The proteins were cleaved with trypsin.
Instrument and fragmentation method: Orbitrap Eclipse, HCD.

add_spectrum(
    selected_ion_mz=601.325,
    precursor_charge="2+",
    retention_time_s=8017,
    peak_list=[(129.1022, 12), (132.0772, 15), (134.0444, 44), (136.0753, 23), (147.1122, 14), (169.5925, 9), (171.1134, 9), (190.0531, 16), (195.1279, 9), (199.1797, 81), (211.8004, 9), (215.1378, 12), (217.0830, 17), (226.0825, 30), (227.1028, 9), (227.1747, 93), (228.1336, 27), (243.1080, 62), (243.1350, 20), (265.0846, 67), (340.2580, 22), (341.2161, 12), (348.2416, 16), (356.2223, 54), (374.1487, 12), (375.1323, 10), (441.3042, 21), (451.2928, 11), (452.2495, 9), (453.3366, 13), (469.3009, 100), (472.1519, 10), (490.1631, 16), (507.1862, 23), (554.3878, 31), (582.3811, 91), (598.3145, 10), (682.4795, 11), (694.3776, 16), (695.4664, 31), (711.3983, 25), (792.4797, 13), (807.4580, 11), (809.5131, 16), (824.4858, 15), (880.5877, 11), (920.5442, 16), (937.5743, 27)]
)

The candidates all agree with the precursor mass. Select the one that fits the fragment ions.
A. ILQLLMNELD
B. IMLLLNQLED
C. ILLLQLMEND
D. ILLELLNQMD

Candidate D, ILLELLNQMD. Count the b and y ions that match: 2 for A, 1 for B, 4 for C and 10 for D.

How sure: 0.99
What each peak is:
m/z 134.0444: y1
m/z 265.0846: y2
m/z 507.1862: y4
m/z 227.1747: b2
m/z 340.2580: b3
m/z 469.3009: b4
m/z 582.3811: b5
m/z 695.4664: b6
m/z 809.5131: b7
m/z 937.5743: b8
m/z 375.1323: y3-H2O
m/z 490.1631: y4-NH3
m/z 451.2928: b4-H2O
m/z 792.4797: b7-NH3
m/z 920.5442: b8-NH3
m/z 199.1797: a2
m/z 441.3042: a4
m/z 554.3878: a5
m/z 215.1378: int LE-CO
m/z 228.1336: int LN
m/z 243.1080: int NQ
m/z 243.1350: int LE
m/z 341.2161: int LLN
m/z 374.1487: int NQM